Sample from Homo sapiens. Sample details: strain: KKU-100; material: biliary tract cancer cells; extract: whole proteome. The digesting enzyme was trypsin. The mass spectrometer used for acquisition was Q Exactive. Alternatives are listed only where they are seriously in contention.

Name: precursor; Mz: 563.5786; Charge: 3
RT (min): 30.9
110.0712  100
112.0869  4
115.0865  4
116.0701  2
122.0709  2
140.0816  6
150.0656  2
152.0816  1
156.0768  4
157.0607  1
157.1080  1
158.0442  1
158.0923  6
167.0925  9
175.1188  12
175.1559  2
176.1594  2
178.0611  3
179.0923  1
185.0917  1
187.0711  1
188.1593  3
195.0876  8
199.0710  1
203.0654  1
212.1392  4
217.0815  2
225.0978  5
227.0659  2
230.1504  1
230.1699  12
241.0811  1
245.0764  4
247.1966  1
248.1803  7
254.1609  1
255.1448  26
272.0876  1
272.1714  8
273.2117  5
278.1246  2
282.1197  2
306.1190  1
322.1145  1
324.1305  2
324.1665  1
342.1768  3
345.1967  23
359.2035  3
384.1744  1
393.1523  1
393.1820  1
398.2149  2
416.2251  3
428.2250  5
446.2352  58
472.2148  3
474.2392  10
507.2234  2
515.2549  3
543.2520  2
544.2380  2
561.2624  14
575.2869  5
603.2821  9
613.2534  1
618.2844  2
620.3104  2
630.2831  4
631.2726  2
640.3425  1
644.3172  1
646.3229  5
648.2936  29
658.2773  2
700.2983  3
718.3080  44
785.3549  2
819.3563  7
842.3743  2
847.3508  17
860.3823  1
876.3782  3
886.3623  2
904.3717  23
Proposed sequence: (+229.16)-N(+0.98)EEDEGHSN(+0.98)SSPR (confidence 99%)
Mods: a TMT 6/10/11-plex tag on the N-terminus, deamidation on N1 and deamidation on N9
Chemical formula: C63[13C]4H102N19[15N]O31
Error: +0.9 ppm
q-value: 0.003
Order taken from the database: none
What each peak is:
110.0712 → immonium H
112.0869 → immonium R-NH3
157.1080 → y1-H2O
158.0923 → y1-NH3
167.0925 → internal GH-CO
175.1188 → y1
185.0917 → internal SP
187.0711 → internal EG
195.0876 → internal GH
203.0654 → internal SN(+0.98)
217.0815 → internal ED-CO
225.0978 → internal HS
227.0659 → internal ED-H2O
230.1699 → intact tag
245.0764 → internal ED
254.1609 → y2-H2O
255.1448 → y2-NH3
272.1714 → y2
282.1197 → internal GHS
306.1190 → internal EGH-H2O
324.1305 → internal EGH
342.1768 → y3-NH3
345.1967 → b1
359.2035 → y3
384.1744 → y7-H2O++
393.1820 → y7++
428.2250 → y4-H2O
446.2352 → y4
474.2392 → b2
543.2520 → y5-H2O
544.2380 → y5-NH3
561.2624 → y5
575.2869 → a3
603.2821 → b3
630.2831 → y6-H2O
631.2726 → y6-NH3
648.2936 → y6
700.2983 → b4-H2O
718.3080 → b4
785.3549 → y7
819.3563 → a5
842.3743 → y8
847.3508 → b5
876.3782 → a6
886.3623 → b6-H2O
904.3717 → b6